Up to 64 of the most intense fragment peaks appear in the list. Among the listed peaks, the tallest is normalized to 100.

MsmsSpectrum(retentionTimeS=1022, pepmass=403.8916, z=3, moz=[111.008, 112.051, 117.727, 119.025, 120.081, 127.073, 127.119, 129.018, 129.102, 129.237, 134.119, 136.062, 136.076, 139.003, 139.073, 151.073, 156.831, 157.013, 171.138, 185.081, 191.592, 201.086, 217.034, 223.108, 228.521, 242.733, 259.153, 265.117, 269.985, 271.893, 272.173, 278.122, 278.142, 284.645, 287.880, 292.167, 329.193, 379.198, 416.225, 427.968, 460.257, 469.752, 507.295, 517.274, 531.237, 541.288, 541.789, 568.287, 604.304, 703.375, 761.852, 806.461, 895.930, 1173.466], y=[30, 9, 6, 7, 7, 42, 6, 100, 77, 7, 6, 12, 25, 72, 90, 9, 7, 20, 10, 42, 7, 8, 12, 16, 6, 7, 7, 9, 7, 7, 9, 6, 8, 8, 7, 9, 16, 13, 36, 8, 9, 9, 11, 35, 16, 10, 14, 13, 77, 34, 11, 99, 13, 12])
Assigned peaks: 604.304 y(6); 416.225 y(4); 517.274 y(5); 703.375 y(7); 136.076 imm Y; 329.193 y(3); 379.198 b(3); 507.295 b(4); 541.288 y(10)^2; 469.752 b(9)^2; 272.173 y(2)
Peptide call: KSYKVSTSGPR - 99%
Modified residues: none; Molecular formula: C52H88N16O17; Mass error: +1.3 ppm; Intensity explained: 24%; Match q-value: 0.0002; Protein match: Keratin, type II cytoskeletal 8 (KRT8, P05787); Location: 8-18; Species: Homo sapiens; Measured neutral mass: 1208.653 Da; Order not shown by the fragments: S2-Y3, P10-R11

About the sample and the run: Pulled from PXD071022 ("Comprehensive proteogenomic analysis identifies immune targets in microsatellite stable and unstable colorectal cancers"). Source species: Homo sapiens. Experimental condition: material: primary tumor tissue (sigmoid colon); clinical group: colon adenocarcinoma; extract: HLA class I peptides (W6/32 immunoprecipitation). The spectra come from peptides that were not subjected to protease digestion. These spectra were measured on Orbitrap Ascend.